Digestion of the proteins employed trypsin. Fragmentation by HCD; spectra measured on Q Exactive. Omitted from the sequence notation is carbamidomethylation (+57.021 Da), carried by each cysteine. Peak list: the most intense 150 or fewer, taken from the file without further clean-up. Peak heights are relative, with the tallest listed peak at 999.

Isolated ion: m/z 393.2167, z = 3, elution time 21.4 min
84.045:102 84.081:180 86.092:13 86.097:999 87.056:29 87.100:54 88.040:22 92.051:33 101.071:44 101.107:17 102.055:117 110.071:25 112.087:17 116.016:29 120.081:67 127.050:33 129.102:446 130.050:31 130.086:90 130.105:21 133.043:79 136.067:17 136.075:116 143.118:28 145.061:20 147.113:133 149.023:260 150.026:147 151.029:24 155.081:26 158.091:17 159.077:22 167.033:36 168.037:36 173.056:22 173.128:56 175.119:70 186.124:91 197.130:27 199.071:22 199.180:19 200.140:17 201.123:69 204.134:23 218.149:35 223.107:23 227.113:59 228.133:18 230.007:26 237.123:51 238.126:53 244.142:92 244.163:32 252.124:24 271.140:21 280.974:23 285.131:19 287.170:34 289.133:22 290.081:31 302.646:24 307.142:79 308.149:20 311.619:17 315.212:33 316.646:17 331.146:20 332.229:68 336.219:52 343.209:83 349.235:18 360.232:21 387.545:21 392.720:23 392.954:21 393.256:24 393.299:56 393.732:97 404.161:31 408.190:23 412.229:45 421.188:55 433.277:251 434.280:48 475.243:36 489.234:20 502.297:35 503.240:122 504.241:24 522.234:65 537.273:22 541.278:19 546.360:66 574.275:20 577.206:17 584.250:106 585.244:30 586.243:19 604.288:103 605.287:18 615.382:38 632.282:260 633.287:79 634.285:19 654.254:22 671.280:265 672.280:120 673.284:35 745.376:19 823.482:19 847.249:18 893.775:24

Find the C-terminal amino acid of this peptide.
Lysine, written K.

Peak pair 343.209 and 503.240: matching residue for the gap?
With a residue mass of 160.031, cysteine (C) with carbamidomethylation matches the gap of 160.031.

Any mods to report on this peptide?
No reportable modification.

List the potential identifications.
SRVCELTGKK
Conf.: 0.99

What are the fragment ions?
84.045 imm(E-H2O), 84.081 imm(K-NH3), 86.097 imm(L/I), 87.100 imm(L/I) iso1, 101.107 imm(K), 102.055 imm(E), 112.087 imm(R-NH3), 129.102 y1-H2O, 130.086 y1-NH3, 130.105 y1-H2O iso1, 133.043 imm(C(cam)), 147.113 y1, 227.113 b2-NH3, 244.142 b2, 252.124 b4²⁺, 287.170 internal TGK, 315.212 a3, 316.646 b5²⁺, 332.229 y3, 343.209 b3, 387.545 precursor-NH3³⁺, 433.277 y4, 434.280 y4 iso1, 475.243 a4, 503.240 b4, 504.241 b4 iso1, 546.360 y5, 604.288 a5, 605.287 a5 iso1, 632.282 b5, 633.287 b5 iso1, 634.285 b5 iso2

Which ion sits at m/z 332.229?
Assignment for m/z 332.229: y3, i.e. the last 3 residues (GKK), charge 1+.

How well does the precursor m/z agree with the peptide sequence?
With a calculated m/z of 393.2168, the error comes to -0.2 ppm.

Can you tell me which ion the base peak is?
m/z 86.097 is due to imm(L/I), that is, the immonium ion of leucine or isoleucine.

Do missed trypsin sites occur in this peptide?
2 in total, after R2 and K9.